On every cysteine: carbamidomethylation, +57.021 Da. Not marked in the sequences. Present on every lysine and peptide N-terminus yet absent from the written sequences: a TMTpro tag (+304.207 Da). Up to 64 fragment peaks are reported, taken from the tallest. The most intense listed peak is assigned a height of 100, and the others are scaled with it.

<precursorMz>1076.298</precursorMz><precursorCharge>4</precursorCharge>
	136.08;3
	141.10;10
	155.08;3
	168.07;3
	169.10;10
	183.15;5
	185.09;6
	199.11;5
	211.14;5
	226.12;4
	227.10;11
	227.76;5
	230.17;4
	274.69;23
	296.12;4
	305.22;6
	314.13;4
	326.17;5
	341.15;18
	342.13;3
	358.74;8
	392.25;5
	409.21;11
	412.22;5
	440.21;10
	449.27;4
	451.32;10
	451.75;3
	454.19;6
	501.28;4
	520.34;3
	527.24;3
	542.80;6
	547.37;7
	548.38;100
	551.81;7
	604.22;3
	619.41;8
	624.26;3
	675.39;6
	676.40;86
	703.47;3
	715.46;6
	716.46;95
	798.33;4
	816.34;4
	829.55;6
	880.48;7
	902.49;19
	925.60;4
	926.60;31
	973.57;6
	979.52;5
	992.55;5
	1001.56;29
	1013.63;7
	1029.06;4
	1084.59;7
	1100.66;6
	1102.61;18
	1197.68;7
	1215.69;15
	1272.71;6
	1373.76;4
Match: SGVQPEVTLGTTDNDSPGADVPTPSEGTSTSSPLPAPK
Confidence: 99%
Modified residues: only the fixed ones
Molecular formula: C171[13C]14H299N43[15N]4O69
Monoisotopic mass: 4301.1684 Da
Intensity explained: 85%
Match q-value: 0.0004
Source protein: HMG domain-containing protein 3 (HMGXB3, Q12766)
Residues: 446-483
Neutral mass: 4301.163 Da
Order not shown by the fragments: V3-Q4, P5-E6, T12-D20, P22-T23, P24-T30
Peak annotations: 451.32 = y1, 548.38 = y2, 274.69 = y2^2+, 619.41 = y3, 716.46 = y4, 358.74 = y4^2+, 829.55 = y5, 926.60 = y6, 1013.63 = y7, 1100.66 = y8, 880.48 = y15^2+, 979.52 = y17^2+, 1029.06 = y18^2+, 392.25 = b1, 449.27 = b2, 676.40 = b4, 902.49 = b6, 1001.56 = b7, 1102.61 = b8, 1215.69 = b9, 1272.71 = b10, 1373.76 = b11, 1084.59 = b8-H2O, 1197.68 = b9-H2O, 520.34 = a3, 973.57 = a7, 141.10 = internal PA-CO, 155.08 = internal PG, 169.10 = internal PA, 183.15 = internal PL-CO, 185.09 = internal SP, 199.11 = internal PT, 211.14 = internal PL, 226.12 = internal QP, 227.10 = internal PE, 296.12 = internal PSE-H2O, 314.13 = internal PSE, 326.17 = internal PEV, 341.15 = internal PGAD, 440.21 = internal PGADV, 305.22 = tag ion

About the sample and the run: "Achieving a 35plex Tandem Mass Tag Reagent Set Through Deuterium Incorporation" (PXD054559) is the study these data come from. This sample is of Homo sapiens origin. Sample details: material: cells. Proteolysis: trypsin. Fragmentation was done with HCD.